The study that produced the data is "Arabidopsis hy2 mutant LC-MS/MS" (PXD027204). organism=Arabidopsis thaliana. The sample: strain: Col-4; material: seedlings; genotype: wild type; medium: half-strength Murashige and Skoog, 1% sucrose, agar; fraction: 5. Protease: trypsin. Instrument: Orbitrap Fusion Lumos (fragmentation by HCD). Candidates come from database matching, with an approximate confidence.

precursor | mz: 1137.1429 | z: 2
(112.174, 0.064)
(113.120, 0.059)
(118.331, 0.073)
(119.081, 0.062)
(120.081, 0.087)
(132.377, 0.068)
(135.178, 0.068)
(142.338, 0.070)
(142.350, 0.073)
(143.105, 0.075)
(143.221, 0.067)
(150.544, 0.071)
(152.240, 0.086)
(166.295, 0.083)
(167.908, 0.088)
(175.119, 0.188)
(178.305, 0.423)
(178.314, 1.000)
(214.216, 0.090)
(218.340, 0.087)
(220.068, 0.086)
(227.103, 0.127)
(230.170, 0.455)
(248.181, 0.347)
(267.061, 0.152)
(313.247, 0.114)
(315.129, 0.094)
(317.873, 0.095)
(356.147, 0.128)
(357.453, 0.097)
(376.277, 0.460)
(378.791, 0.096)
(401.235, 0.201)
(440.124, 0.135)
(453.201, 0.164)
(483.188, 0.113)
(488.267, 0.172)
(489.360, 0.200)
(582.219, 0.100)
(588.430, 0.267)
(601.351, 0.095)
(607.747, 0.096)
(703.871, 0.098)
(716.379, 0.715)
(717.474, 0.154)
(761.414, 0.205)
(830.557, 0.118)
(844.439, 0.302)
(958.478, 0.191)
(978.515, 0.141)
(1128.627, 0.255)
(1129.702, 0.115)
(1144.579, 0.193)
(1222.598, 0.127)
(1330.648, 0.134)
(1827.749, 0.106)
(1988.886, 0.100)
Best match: [+229.1629]-GNSLDQNSVGELLEVLK[+229.1629] 99%
Molecular formula: C93[13C]8H171N23[15N]2O33; Monoisotopic mass: 2272.2680 Da; Matched intensity: 42%; Backbone bonds with an ion: 13 of 16; Measured neutral mass: 2272.271 Da; Stretches of unproven order: G1-N2, S8-V9, G10-E11
Assignments: {"230.170": "cleaved tag", "376.277": "y1", "401.235": "b2", "488.267": "b3", "489.360": "y2", "588.430": "y3", "601.351": "b4", "716.379": "b5", "717.474": "y4", "830.557": "y5", "844.439": "b6", "958.478": "b7", "1128.627": "prec-NH3^2", "1129.702": "y8", "1144.579": "b9", "1330.648": "b11"}